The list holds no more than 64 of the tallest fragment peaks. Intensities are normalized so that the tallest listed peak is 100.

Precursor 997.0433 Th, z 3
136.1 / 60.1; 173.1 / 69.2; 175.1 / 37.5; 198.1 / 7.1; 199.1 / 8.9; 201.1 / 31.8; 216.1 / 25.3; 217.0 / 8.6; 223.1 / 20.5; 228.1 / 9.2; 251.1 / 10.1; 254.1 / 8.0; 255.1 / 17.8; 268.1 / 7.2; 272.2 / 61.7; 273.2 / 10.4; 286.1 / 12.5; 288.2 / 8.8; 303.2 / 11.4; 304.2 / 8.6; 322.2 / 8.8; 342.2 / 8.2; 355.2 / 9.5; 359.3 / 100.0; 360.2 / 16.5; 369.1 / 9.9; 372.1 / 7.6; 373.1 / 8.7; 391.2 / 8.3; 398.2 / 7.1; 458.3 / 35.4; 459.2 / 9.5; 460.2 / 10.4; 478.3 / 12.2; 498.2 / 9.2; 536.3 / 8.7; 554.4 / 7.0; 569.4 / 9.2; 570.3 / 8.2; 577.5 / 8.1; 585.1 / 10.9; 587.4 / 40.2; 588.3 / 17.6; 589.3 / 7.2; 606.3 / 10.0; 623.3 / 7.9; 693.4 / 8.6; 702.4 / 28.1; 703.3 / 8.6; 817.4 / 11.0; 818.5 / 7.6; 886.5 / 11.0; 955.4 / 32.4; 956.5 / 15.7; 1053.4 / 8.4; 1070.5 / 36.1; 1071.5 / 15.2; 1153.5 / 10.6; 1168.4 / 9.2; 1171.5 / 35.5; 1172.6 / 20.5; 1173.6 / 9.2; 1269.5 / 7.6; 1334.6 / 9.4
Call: unassigned
Precursor neutral mass: 2988.108 Da

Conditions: This one is from Mus musculus. Acquired on Orbitrap Fusion Lumos. Fragment masses are of low resolution, good to about 0.5 m/z.